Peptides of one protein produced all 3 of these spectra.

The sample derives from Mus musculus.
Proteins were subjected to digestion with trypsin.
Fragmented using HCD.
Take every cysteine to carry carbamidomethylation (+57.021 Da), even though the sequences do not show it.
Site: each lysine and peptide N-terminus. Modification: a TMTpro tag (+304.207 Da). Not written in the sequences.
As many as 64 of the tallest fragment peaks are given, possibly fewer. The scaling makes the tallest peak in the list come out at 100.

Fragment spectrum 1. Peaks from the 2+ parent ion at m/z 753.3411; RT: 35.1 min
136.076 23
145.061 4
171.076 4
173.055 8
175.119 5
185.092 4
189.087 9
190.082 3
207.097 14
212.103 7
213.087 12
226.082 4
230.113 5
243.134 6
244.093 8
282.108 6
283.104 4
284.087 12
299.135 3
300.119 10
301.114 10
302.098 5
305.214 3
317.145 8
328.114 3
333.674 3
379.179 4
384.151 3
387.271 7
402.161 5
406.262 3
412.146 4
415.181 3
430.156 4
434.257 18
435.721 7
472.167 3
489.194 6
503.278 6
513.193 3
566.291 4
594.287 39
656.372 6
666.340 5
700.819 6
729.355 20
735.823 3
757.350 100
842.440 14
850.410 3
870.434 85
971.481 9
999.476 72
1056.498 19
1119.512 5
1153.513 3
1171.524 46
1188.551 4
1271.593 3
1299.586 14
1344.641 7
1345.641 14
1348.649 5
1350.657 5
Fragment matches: 757.350 [b3], 870.434 [b4], 999.476 [b5], 1171.524 [b7], 594.287 [b2], 136.076 [imm. Y], 729.355 [a3], 1056.498 [b6], 434.257 [b1], 842.440 [a4], 207.097 [y2], 1299.586 [b8], 284.087 [internal EGD-18], 301.114 [internal GDQ], 189.087 [y2-18], 971.481 [a5], 173.055 [internal GD], 244.093 [internal DQ], 317.145 [y3-18], 212.103 [internal QT-18], 243.134 [internal LE], 489.194 [y5-18], 402.161 [internal GDQT], 230.113 [internal QT], 302.098 [internal EGD], 145.061 [internal GD-28], 430.156 [internal EGDQ], 566.291 [a2], 1271.593 [a8], 305.214 [tag ion], 406.262 [a1], 415.181 [internal LEGD], 1153.513 [b7-18]
Best candidate: ECYLEGDQTS (almost certain, 99%)

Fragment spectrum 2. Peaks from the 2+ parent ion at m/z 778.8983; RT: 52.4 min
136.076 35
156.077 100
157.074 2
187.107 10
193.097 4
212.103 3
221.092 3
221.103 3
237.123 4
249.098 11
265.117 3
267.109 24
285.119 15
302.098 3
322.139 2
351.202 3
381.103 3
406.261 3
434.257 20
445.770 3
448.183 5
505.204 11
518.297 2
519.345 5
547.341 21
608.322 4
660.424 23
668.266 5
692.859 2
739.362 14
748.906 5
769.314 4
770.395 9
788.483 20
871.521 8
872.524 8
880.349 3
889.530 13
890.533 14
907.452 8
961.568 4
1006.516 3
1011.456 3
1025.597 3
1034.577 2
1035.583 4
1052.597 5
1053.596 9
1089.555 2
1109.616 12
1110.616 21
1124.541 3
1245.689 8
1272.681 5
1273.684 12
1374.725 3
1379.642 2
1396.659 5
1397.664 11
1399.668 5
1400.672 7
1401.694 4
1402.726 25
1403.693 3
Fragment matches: 156.077 [y1], 136.076 [imm. Y], 267.109 [y2-18], 660.424 [b3], 547.341 [b2], 434.257 [b1], 788.483 [b4], 285.119 [y2], 890.533 [b5 M+1], 889.530 [b5], 1109.616 [b7], 505.204 [y4], 872.524 [b5-18 M+1], 871.521 [b5-18], 1272.681 [b8], 448.183 [y3], 668.266 [y5], 1052.597 [b6], 519.345 [a2], 769.314 [y6], 193.097 [internal YG-28], 237.123 [internal TY-28], 265.117 [internal TY], 221.092 [internal YG], 406.261 [a1], 880.349 [y7-17], 322.139 [internal TYG], 1034.577 [b6-18]
Best candidate: EILQTYGYEH (almost certain, 99%)

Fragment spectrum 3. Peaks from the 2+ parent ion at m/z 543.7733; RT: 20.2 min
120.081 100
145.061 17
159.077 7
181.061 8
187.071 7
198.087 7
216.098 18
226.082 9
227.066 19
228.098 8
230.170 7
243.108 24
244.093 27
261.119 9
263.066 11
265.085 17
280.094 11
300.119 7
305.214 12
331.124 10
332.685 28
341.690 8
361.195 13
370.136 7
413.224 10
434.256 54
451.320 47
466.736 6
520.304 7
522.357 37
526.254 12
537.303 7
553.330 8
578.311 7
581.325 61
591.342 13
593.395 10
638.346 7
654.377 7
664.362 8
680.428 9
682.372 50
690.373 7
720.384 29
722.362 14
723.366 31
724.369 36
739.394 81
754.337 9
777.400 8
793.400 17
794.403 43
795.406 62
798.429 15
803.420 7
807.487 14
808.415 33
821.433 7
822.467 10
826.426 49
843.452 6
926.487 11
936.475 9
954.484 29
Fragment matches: 120.081 [imm. F], 739.394 [b4], 581.325 [b2], 434.256 [b1], 682.372 [b3], 826.426 [b5], 808.415 [b5-18], 954.484 [b6], 244.093 [y2-17], 243.108 [y2-18], 216.098 [internal SQ], 145.061 [internal GS], 798.429 [a5], 305.214 [tag ion], 926.487 [a6], 331.124 [y3-17], 261.119 [y2], 936.475 [b6-18], 664.362 [b3-18], 553.330 [a2], 654.377 [a3], 198.087 [internal SQ-18], 159.077 [internal TG]
Best candidate: EFTGSQN (almost certain, 99%)

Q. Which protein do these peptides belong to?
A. Vacuolar protein sorting-associated protein 33A (Vps33a, Q9D2N9).

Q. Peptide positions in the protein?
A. ECYLEGDQTS (162-171), EFTGSQN (212-218), EILQTYGYEH (433-442).

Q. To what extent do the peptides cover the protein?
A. Together they cover 27 out of 598 residues (5%).